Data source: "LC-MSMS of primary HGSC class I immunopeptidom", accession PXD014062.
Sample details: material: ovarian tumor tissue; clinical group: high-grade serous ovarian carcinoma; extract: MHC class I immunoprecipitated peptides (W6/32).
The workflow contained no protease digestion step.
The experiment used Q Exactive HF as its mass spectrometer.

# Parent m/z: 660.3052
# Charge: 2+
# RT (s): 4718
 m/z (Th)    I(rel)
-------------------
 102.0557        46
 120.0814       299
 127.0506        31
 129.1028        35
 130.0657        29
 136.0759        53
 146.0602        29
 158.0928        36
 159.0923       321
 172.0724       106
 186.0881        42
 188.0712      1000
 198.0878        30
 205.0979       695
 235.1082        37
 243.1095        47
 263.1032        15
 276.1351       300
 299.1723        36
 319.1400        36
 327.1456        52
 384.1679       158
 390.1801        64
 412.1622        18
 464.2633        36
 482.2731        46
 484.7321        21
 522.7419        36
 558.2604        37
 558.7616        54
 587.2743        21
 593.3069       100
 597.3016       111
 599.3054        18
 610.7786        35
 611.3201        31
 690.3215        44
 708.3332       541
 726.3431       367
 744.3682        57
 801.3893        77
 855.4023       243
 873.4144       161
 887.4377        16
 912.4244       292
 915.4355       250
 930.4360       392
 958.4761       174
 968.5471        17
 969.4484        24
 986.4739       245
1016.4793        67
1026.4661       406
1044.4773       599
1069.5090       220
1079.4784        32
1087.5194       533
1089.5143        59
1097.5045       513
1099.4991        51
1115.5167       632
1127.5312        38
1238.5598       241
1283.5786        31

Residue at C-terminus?
Tryptophan (W)

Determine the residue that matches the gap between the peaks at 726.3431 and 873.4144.
Observed 147.0713, residue mass 147.0684, matched to phenylalanine (F).

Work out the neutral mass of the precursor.
1318.596 Da, from (m/z − 1.00728) × 2.

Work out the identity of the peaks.
y1 = 205.0979, y2 = 276.1351, y3 = 390.1801, b4 = 482.2731, b5 = 611.3201, b6 = 726.3431, b7 = 873.4144, b8 = 930.4360, b9 = 1044.4773, b9^2+ = 522.7419, b10 = 1115.5167, b10^2+ = 558.2604, y10-17^2+ = 587.2743, b4-18 = 464.2633, b5-18 = 593.3069, b6-18 = 708.3332, b7-18 = 855.4023, b8-18 = 912.4244, b9-18 = 1026.4661, b10-18 = 1097.5045, a1 = 102.0557, a9 = 1016.4793, a10 = 1087.5194, internal-NA-28 = 158.0928, internal-GN = 172.0724, internal-NA = 186.0881, internal-DF-28 = 235.1082, internal-GNA = 243.1095, internal-DF = 263.1032, internal-FGN = 319.1400, internal-PRVED = 597.3016, internal-PRVEDF = 744.3682, immonium F = 120.0814, immonium W = 159.0923

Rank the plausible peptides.
#1 EPRVEDFGNAW (prob. 99%)

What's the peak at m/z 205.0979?
What appears at m/z 205.0979 is y1, namely the last residue (W), charge 1+.